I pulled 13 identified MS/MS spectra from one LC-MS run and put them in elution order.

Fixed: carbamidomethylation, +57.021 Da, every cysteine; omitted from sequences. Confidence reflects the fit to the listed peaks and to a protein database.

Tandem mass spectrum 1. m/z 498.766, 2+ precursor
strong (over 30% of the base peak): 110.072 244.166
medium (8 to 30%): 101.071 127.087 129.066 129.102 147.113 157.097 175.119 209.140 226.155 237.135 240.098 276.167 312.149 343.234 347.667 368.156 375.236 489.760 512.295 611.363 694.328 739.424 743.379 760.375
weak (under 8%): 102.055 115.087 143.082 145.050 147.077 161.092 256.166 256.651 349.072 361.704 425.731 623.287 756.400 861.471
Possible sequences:
  EQQVHVTR: 99%
Monoisotopic mass: 995.5148 Da
Bond coverage: 6 of 7
Precursor neutral mass: 995.517 Da
Identified fragments: 110.072 -> H immonium, 175.119 -> y1+, 512.295 -> y4+, 101.071 -> Q immonium, 240.098 -> b2-H2O+, 611.363 -> y5+, 375.236 -> y3+, 368.156 -> b3-H2O+, 739.424 -> y6+, 276.167 -> y2+, 489.760 -> precursor-H2O++, 256.651 -> y4++, 425.731 -> y7-NH3++, 361.704 -> y6-NH3++, 102.055 -> a1+

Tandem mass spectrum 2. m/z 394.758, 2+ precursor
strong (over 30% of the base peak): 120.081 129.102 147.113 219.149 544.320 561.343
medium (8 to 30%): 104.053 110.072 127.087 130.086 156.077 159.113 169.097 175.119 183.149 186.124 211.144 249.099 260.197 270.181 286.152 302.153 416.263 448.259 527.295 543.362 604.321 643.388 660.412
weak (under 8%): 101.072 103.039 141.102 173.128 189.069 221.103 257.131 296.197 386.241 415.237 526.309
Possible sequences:
  KVLGMLK: 99%
Monoisotopic mass: 787.4990 Da
Bond coverage: 5 of 6
Precursor neutral mass: 787.501 Da
Identified fragments: 129.102 -> y1-H2O+, 544.320 -> y5-NH3+, 147.113 -> y1+, 561.343 -> y5+, 130.086 -> y1-NH3+, 260.197 -> y2+, 302.153 -> int LGM, 660.412 -> y6+, 104.053 -> M immonium, 448.259 -> y4+, 270.181 -> int VLG, 643.388 -> y6-NH3+, 211.144 -> b2-NH3+, 386.241 -> precursor-NH3++, 415.237 -> int LGML

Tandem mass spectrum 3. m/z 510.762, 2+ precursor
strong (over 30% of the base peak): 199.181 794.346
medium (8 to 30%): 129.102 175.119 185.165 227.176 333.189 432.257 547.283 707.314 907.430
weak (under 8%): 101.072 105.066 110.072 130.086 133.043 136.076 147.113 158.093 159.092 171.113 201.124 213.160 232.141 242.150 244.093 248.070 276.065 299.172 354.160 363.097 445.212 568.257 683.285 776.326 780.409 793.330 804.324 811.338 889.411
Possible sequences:
  ILSCDVTGR: 99%
Monoisotopic mass: 1019.5070 Da
Bond coverage: 8 of 8
Precursor neutral mass: 1019.509 Da
Identified fragments: 794.346 -> y7+, 199.181 -> a2+, 432.257 -> y4+, 227.176 -> b2+, 907.430 -> y8+, 547.283 -> y5+, 707.314 -> y6+, 333.189 -> y3+, 175.119 -> y1+, 363.097 -> int SCD, 201.124 -> int LS, 232.141 -> y2+, 133.043 -> C(cam) immonium, 248.070 -> int SC, 276.065 -> int CD, 354.160 -> y6++, 889.411 -> y8-H2O+, 445.212 -> y8-H2O++, 158.093 -> y1-NH3+

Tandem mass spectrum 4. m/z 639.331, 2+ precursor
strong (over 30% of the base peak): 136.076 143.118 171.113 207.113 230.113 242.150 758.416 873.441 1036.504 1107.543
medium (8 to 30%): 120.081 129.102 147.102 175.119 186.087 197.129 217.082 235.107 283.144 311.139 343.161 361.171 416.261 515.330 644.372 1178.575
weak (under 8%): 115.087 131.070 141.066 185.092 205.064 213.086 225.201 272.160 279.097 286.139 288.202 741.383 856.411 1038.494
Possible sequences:
  VAAYDNEVQLR: 99%
Monoisotopic mass: 1276.6412 Da
Bond coverage: 10 of 10
Precursor neutral mass: 1276.647 Da
Identified fragments: 171.113 -> b2+, 136.076 -> Y immonium, 143.118 -> a2+, 873.441 -> y7+, 242.150 -> b3+, 758.416 -> y6+, 1036.504 -> y8+, 1107.543 -> y9+, 207.113 -> int AY-CO, 175.119 -> y1+, 515.330 -> y4+, 416.261 -> y3+, 343.161 -> int NEV, 1178.575 -> y10+, 644.372 -> y5+, 235.107 -> int AY, 856.411 -> y7-NH3+, 288.202 -> y2+, 279.097 -> int YD, 741.383 -> y6-NH3+

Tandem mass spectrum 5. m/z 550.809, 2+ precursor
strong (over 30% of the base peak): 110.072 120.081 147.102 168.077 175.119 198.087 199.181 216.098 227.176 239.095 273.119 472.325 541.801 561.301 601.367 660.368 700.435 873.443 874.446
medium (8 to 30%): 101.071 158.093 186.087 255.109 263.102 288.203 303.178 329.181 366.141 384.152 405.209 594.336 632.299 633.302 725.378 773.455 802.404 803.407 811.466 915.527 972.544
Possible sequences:
  QGSQVEALIR: 99%
Monoisotopic mass: 1099.5986 Da
Bond coverage: 8 of 9
Precursor neutral mass: 1099.603 Da
Identified fragments: 541.801 -> precursor-H2O++, 601.367 -> y5+, 199.181 -> int LI-CO, 175.119 -> y1+, 700.435 -> y6+, 472.325 -> y4+, 227.176 -> int LI, 273.119 -> b3+, 168.077 -> b2-H2O+, 255.109 -> b3-H2O+, 384.152 -> b4-NH3+, 915.527 -> y8+, 101.071 -> a1+, 811.466 -> y7-NH3+, 288.203 -> y2+, 186.087 -> b2+, 158.093 -> a2+, 972.544 -> y9+
Another precursor seems to contribute: GSALLVGVGGSGK, charge 2, m/z 551.32; its peaks: 216.098 -> b3+, 329.181 -> b4+, 405.209 -> y5+, 561.301 -> y7+, 660.368 -> y8+, 773.455 -> y9+

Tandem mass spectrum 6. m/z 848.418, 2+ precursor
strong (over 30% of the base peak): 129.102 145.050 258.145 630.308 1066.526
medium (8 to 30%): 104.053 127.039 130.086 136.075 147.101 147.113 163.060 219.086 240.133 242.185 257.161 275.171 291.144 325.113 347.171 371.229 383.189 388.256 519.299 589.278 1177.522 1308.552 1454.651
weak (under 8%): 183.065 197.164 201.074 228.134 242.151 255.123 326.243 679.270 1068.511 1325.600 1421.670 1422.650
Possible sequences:
  KLEGSDPGTYEMIQK: 99%
Monoisotopic mass: 1694.8185 Da
Bond coverage: 7 of 14
Precursor neutral mass: 1694.821 Da
Identified fragments: 129.102 -> y1-H2O+, 1066.526 -> y9+, 630.308 -> b6+, 258.145 -> y2-NH3+, 257.161 -> y2-H2O+, 275.171 -> y2+, 147.113 -> y1+, 130.086 -> y1-NH3+, 371.229 -> b3+, 1177.522 -> b11+, 104.053 -> M immonium, 242.185 -> b2+, 1454.651 -> y13+, 388.256 -> y3+, 589.278 -> b11++, 136.075 -> Y immonium, 519.299 -> y4+, 1325.600 -> y12+, 242.151 -> int IQ, 1421.670 -> b13+

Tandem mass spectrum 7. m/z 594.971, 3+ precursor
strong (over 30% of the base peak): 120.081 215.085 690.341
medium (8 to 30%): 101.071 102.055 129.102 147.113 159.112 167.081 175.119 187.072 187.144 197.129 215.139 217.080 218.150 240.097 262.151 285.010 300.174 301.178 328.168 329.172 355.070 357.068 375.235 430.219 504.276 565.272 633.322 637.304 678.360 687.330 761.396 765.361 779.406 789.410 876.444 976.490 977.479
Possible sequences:
  VQAHELTQSVGEEISR: 99%
Monoisotopic mass: 1781.8908 Da
Bond coverage: 11 of 15
Precursor neutral mass: 1781.891 Da
Identified fragments: 690.341 -> y6+, 504.276 -> y4+, 876.444 -> y8+, 101.071 -> Q immonium, 175.119 -> y1+, 565.272 -> b5+, 789.410 -> y7+, 633.322 -> y5+, 375.235 -> y3+, 976.490 -> b9-H2O+, 102.055 -> E immonium, 262.151 -> y2+, 678.360 -> b6+, 779.406 -> b7+, 761.396 -> b7-H2O+

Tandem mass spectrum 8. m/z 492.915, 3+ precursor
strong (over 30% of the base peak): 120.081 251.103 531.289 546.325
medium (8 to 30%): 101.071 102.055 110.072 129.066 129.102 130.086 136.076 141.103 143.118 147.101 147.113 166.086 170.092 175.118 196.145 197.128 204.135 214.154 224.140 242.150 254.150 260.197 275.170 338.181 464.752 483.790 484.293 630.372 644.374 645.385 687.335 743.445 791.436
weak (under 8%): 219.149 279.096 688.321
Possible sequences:
  DYAGAAHAFQQGLK: 90%
Monoisotopic mass: 1475.7157 Da
Bond coverage: 5 of 13
Precursor neutral mass: 1475.723 Da
Identified fragments: 120.081 -> F immonium, 251.103 -> a2+, 110.072 -> H immonium, 147.113 -> y1+, 136.076 -> Y immonium, 129.102 -> y1-H2O+, 130.086 -> y1-NH3+, 464.752 -> y8++, 791.436 -> y7+, 129.066 -> int AG, 260.197 -> y2+, 101.071 -> Q immonium, 279.096 -> b2+

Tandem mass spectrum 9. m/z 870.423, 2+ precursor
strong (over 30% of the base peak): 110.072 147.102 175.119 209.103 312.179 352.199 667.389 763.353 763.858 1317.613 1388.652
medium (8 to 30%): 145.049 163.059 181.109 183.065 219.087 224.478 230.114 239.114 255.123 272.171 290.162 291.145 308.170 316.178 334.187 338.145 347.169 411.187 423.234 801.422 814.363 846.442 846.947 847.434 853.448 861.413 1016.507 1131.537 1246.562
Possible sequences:
  LTHAADDYADILEHR: 99%
Monoisotopic mass: 1738.8275 Da
Bond coverage: 10 of 14
Precursor neutral mass: 1738.831 Da
Identified fragments: 110.072 -> H immonium, 209.103 -> int HA, 1317.613 -> y11+, 1388.652 -> y12+, 352.199 -> b3+, 175.119 -> y1+, 667.389 -> y5+, 763.858 -> y13++ M+1, 312.179 -> y2+, 763.353 -> y13++, 334.187 -> b3-H2O+, 1016.507 -> y8+, 1246.562 -> y10+, 423.234 -> b4+, 181.109 -> int HA-CO, 1131.537 -> y9+, 853.448 -> y7+, 861.413 -> precursor-H2O++, 239.114 -> int TH

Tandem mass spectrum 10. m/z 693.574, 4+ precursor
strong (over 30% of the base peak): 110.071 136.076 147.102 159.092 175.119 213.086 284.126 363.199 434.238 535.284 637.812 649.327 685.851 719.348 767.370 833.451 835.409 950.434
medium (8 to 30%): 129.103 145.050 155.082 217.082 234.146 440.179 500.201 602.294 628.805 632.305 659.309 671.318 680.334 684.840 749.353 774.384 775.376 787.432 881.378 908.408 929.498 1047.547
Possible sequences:
  HKGDELSPGPGAGAYPDATDWNTASTR: 99%
Monoisotopic mass: 2770.2583 Da
Bond coverage: 13 of 26
Precursor neutral mass: 2770.267 Da
Identified fragments: 159.092 -> W immonium, 136.076 -> Y immonium, 649.327 -> y6+, 835.409 -> y7+, 535.284 -> y5+, 213.086 -> int PD, 767.370 -> b7+, 434.238 -> y4+, 637.812 -> b14++, 110.071 -> H immonium, 175.119 -> y1+, 950.434 -> y8+, 284.126 -> int PDA, 363.199 -> y3+, 719.348 -> b15++, 217.082 -> int TD, 500.201 -> int PDATD, 659.309 -> y26++++, 602.294 -> b13++, 632.305 -> y6-NH3+, 749.353 -> b7-H2O+, 628.805 -> b14-H2O++, 680.334 -> b6+, 155.082 -> int PG

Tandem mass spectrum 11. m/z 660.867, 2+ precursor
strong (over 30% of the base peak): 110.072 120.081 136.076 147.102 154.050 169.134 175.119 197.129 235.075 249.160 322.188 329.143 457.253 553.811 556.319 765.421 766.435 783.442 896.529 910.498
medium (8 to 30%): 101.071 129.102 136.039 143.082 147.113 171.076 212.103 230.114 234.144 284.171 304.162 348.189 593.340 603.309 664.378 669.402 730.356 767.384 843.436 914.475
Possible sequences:
  VDPVGDLDIIHK: 90%
Monoisotopic mass: 1319.7085 Da
Bond coverage: 4 of 11
Precursor neutral mass: 1319.719 Da
Identified fragments: 910.498 -> y8+, 553.811 -> y10++, 110.072 -> H immonium, 284.171 -> y2+, 147.113 -> y1+, 129.102 -> y1-H2O+

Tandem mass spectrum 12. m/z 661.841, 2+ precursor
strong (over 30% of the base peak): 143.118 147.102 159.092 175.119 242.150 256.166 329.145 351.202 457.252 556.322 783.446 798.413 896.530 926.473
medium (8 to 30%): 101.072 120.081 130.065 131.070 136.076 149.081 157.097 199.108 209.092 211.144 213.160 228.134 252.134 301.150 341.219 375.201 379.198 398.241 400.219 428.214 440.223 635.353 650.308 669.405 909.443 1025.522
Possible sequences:
  EPAVQYFIAER: 99%
Monoisotopic mass: 1321.6667 Da
Bond coverage: 5 of 10
Precursor neutral mass: 1321.667 Da
Identified fragments: 926.473 -> y7+, 175.119 -> y1+, 798.413 -> y6+, 635.353 -> y5+, 120.081 -> F immonium, 379.198 -> b4-H2O+, 375.201 -> y3+, 909.443 -> y7-NH3+, 209.092 -> b2-H2O+, 101.072 -> Q immonium, 199.108 -> a2+, 136.076 -> Y immonium

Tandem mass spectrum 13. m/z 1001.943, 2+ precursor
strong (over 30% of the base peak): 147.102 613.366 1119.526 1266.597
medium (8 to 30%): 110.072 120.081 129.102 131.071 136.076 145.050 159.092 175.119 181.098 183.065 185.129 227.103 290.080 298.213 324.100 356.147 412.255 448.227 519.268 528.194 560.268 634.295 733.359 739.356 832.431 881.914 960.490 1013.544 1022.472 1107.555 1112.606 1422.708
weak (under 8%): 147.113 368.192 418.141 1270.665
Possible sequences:
  YCEQGVFPPGEFSAAMGR: 90%
Monoisotopic mass: 2001.8713 Da
Bond coverage: 6 of 17
Precursor neutral mass: 2001.871 Da
Identified fragments: 1119.526 -> y11+, 1266.597 -> y12+, 175.119 -> y1+, 136.076 -> Y immonium, 324.100 -> b2+, 1022.472 -> y10+, 120.081 -> F immonium, 560.268 -> y11++, 739.356 -> y7+, 418.141 -> int CEQ

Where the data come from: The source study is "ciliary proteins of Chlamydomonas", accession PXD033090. Origin (species): Chlamydomonas reinhardtii. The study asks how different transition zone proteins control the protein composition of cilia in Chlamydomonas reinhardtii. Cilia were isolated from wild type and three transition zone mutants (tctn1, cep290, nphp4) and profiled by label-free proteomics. Sample details: strain: 21gr (CC-1690, mt+); genotype: wild type; material: cilia. Protein digestion was performed with trypsin. Fragmentation by HCD; spectra measured on Q Exactive HF.